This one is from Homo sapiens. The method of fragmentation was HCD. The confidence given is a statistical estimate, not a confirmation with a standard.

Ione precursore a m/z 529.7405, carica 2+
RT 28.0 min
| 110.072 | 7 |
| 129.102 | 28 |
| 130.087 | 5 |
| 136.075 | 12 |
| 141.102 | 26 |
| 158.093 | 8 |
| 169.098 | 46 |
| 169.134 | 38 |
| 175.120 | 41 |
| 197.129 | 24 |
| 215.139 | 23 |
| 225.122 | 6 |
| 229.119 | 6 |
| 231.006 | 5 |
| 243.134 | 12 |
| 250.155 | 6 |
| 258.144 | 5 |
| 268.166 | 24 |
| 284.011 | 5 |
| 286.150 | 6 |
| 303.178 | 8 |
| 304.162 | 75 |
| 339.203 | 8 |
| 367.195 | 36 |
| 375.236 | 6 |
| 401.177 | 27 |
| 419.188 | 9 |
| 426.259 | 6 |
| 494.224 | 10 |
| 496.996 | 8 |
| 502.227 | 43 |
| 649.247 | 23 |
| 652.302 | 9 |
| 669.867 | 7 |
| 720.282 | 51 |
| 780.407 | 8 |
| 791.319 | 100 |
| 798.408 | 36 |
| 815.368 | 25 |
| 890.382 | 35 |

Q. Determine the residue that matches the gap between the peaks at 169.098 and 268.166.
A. The distance between the peaks is 99.068, which fits the residue mass of valine (V), 99.068.

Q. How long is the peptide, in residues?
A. The peptide is 10 residues long.

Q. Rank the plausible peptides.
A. {"APVAADDDER": 0.99}

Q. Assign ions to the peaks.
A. [(791.319, "y7"), (304.162, "y2"), (720.282, "y6"), (169.098, "b2"), (175.120, "y1"), (169.134, "int(PV-CO)"), (890.382, "y8"), (401.177, "y3-H2O"), (141.102, "a2"), (268.166, "b3"), (197.129, "int(PV)"), (649.247, "y5"), (494.224, "y9++"), (419.188, "y3"), (339.203, "b4"), (158.093, "y1-NH3"), (286.150, "y2-H2O"), (250.155, "b3-H2O")]

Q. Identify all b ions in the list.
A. b2, b3 and b4.

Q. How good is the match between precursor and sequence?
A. The calculated value is m/z 529.7411, and the resulting error is -1.1 ppm.

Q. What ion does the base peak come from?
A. m/z 791.319 represents y7, namely the last 7 residues (AADDDER), charge 1+.